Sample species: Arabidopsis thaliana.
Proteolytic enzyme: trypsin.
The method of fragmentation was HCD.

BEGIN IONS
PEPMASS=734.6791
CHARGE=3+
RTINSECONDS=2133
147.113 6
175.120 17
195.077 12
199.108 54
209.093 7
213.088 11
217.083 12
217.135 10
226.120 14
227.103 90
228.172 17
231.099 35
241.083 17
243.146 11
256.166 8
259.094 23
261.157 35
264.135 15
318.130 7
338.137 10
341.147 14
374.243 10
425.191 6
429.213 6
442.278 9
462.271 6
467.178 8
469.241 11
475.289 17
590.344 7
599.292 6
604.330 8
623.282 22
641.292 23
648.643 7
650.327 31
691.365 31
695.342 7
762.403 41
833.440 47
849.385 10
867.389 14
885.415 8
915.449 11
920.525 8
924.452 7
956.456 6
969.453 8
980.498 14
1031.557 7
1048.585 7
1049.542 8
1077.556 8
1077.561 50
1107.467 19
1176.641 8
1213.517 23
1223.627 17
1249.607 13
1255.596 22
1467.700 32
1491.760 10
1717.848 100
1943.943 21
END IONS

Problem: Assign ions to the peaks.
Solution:
mz,ion
147.113,y1 +K
261.157,y2 +N
374.243,y3 +I
475.289,y4 +T
604.330,y5 +E
691.365,y6 +S
762.403,y7 +A
833.440,y8 +A
1077.556,y10 +PF
1249.607,y11 +D[Carbamidomethyl]
1491.760,y13 +NK
1717.848,y15 +PE
1943.943,y17 +PE
259.094,b2 +EE
243.146,y2-18
241.083,b2-18
338.137,b3-18
467.178,b4-18
1107.467,b9-18
231.099,a2
199.108,int EP-28
209.093,int EP-18
217.083,int SE
227.103,int EP
318.130,int SET
341.147,int PEN
469.241,int PENK
641.292,int PENKD[Carbamidomethyl]
695.342,int PEPENK

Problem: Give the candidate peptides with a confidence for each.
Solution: EEPEPENKD[Carbamidomethyl]PFAASETINK 0.85 / other 0.15

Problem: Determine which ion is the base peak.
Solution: Peak m/z 1717.848 -> y15: the last 15 residues (PENKDPFAASETINK), charge 1+.

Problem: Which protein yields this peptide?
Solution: (thale cress) hypothetical protein (AXX17_At5g56720, A0A178UDG0), residues 263 to 281.

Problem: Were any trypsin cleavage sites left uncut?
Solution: Yes; the enzyme missed 1, after K8.